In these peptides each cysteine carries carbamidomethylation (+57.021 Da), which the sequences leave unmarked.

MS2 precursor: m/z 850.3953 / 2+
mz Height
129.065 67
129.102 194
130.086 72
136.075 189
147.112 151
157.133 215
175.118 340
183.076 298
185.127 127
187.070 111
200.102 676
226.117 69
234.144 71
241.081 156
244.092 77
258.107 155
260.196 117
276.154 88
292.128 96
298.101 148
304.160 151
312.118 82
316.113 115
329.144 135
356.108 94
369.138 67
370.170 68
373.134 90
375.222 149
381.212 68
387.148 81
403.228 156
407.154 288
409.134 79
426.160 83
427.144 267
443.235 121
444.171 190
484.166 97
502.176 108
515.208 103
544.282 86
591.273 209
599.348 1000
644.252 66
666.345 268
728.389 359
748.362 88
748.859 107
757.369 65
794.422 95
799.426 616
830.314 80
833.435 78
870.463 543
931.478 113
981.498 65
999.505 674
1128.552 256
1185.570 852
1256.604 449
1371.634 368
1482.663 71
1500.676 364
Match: AQEDAGEEAAEPVVER
Est. probability: 0.99
Close rivals: none
Modifications: none | Elemental formula: C69H110N20O30 | Calculated mass: 1698.7697 Da | Matched intensity: 70% | Source protein: WD repeat-containing protein 3 (WDR3, A0A671UE18) | Protein positions: 329-344 | Precursor neutral mass: 1698.776 Da | Order taken from the database: A1-Q2, P12-V13
Fragment assignments:
175.118  y1
304.160  y2
403.228  y3
599.348  y5
728.389  y6
799.426  y7
870.463  y8
999.505  y9
1128.552  y10
1185.570  y11
1256.604  y12
1371.634  y13
1500.676  y14
200.102  b2
329.144  b3
444.171  b4
515.208  b5
830.314  b8
981.498  y9-H2O
1482.663  y14-H2O
183.076  b2-NH3
312.118  b3-NH3
426.160  b4-H2O
427.144  b4-NH3
129.065  internal-AG
187.070  internal-DA
244.092  internal-DAG
258.107  internal-QE
298.101  internal-EDA-H2O
316.113  internal-EDA
373.134  internal-QED
387.148  internal-AGEE

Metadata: Taxonomy: Sparus aurata. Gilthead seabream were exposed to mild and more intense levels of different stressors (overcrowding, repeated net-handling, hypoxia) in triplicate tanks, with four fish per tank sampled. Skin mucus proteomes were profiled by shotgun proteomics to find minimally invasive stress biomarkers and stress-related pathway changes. Skin mucus diluted, solubilised with DTT/EDTA buffer, cleaned up with a 2D clean-up kit, SP3 preparation, trypsin/LysC digestion; nanoLC C18 (50 cm) on Q Exactive, positive DDA top-10 HCD. Recorded for this sample: material: skin mucus; treatment: hypoxia. Proteolysis: trypsin. Analysis was carried out on Q Exactive.